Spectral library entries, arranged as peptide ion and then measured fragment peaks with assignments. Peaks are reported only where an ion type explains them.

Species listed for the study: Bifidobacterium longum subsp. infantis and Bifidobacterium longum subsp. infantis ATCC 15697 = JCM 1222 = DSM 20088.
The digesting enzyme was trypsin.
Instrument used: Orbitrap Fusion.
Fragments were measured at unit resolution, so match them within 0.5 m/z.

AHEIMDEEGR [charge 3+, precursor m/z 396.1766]
232.22 <93> "y2"
245.68 <15> "y4++"
291.69 <44> "b5++"
303.18 <81> "y5++"
349.16 <57> "b6++"
361.26 <100> "y3"
362.21 <31> "y3 M+1"
413.72 <45> "b7++"
451.30 <84> "b4"
478.23 <47> "b8++"
490.29 <65> "y4"
491.23 <29> "y4 M+1"
582.33 <72> "b5"
605.31 <95> "y5"
606.28 <49> "y5 M+1"
697.34 <22> "b6"
Estimated confidence: very strong

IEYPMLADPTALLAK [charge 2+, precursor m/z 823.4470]
243.13 <4> "b2"
331.29 <2> "y3"
406.20 <13> "b3"
444.36 <3> "y4"
620.88 <69> "y12++"
634.34 <6> "b5"
702.43 <100> "y13++"
713.52 <23> "y7"
714.46 <6> "y7 M+1"
719.39 <3> "a6"
747.41 <25> "b6"
748.40 <7> "b6 M+1"
790.43 <3> "a7"
800.45 <2> "b7-H2O"
814.46 <3> "precursor-H2O++"
828.49 <3> "y8"
899.55 <42> "y9"
933.46 <9> "b8"
934.49 <3> "b8 M+1"
1012.70 <18> "y10"
1013.71 <8> "y10 M+1"
1113.58 <6> "b10-H2O"
1143.74 <7> "y11"
1144.76 <2> "y11 M+1"
1202.62 <2> "b11"
1240.77 <75> "y12"
1241.77 <35> "y12 M+1"
1315.76 <3> "b12"
1316.75 <2> "b12 M+1"
1403.83 <7> "y13"
1404.78 <4> "y13 M+1"
1428.74 <3> "b13"
1429.86 <3> "b13 M+1"
1499.83 <3> "b14"
Estimated confidence: very strong

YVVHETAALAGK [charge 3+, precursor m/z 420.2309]
235.22 <31> "a2"
263.13 <16> "b2"
275.23 <7> "y3"
365.24 <3> "b6++"
388.33 <8> "y4"
389.35 <1> "y4 M+1"
391.74 <3> "b7-H2O++"
400.76 <3> "b7++"
449.27 <4> "y9++"
459.36 <10> "y5"
460.30 <2> "y5 M+1"
489.78 <12> "y10-H2O++"
498.85 <100> "y10++"
499.30 <46> "b4"
530.42 <6> "y6"
531.34 <1> "y6 M+1"
548.36 <14> "y11++"
631.39 <2> "y7"
729.44 <1> "b6"
760.49 <3> "y8"
800.45 <2> "b7"
871.46 <2> "b8"
Estimated confidence: very strong